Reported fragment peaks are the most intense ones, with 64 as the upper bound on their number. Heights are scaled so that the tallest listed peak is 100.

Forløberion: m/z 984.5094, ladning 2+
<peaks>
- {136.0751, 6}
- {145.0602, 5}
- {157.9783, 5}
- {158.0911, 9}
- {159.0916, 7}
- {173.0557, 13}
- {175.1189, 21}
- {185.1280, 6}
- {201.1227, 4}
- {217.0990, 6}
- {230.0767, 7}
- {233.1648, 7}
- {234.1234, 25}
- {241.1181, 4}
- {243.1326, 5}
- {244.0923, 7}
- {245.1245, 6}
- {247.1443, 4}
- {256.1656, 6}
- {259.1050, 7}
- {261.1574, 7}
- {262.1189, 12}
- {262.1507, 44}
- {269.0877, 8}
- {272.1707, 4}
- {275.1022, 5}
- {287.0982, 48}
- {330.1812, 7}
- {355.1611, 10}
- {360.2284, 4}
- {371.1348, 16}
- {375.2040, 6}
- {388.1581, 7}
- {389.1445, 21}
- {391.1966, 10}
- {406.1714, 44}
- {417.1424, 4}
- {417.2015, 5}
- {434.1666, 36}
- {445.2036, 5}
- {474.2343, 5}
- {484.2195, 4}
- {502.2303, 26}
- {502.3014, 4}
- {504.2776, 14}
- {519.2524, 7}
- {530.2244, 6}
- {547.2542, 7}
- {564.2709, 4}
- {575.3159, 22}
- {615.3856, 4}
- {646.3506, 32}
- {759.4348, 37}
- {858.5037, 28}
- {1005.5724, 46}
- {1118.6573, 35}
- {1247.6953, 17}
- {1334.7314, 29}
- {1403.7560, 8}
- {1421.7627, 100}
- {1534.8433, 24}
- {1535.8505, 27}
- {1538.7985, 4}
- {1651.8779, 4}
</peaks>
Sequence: GDNFISSELFVLAALESR - very high, 99%
Modifications: none
Formula: C88H138N22O29
Calculated mass: 1967.0000 Da
Error: +2.2 ppm
Source protein: Chaperone protein ClpB (clpB, P63285)
Position in protein: 102-119
Protein's organism: Escherichia coli
Residues the ladder does not order: G1-D2
Fragment ions:
m/z 145.0602: a2
m/z 158.0911: y1-NH3
m/z 173.0557: b2
m/z 175.1189: y1
m/z 185.1280: internal-LA
m/z 201.1227: internal-IS
m/z 230.0767: internal-DN
m/z 233.1648: internal-FI-CO
m/z 234.1234: internal-NF-CO
m/z 243.1326: internal-EL
m/z 245.1245: y2-NH3
m/z 247.1443: internal-FV
m/z 256.1656: internal-LAA
m/z 259.1050: a3
m/z 261.1574: internal-FI
m/z 262.1189: internal-NF
m/z 262.1507: y2
m/z 269.0877: b3-H2O
m/z 287.0982: b3
m/z 360.2284: internal-LFV
m/z 375.2040: internal-NFI
m/z 391.1966: y3
m/z 406.1714: a4
m/z 417.1424: b4-NH3
m/z 434.1666: b4
m/z 504.2776: y4
m/z 519.2524: a5
m/z 530.2244: b5-NH3
m/z 547.2542: b5
m/z 575.3159: y5
m/z 646.3506: y6
m/z 759.4348: y7
m/z 858.5037: y8
m/z 1005.5724: y9
m/z 1118.6573: y10
m/z 1247.6953: y11
m/z 1334.7314: y12
m/z 1403.7560: y13-H2O
m/z 1421.7627: y13
m/z 1534.8433: y14
m/z 1535.8505: y14 M+1

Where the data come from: Organism of origin: Escherichia coli. Proteins were proteolysed with trypsin. MS2 spectra: HCD, acquired on Q Exactive.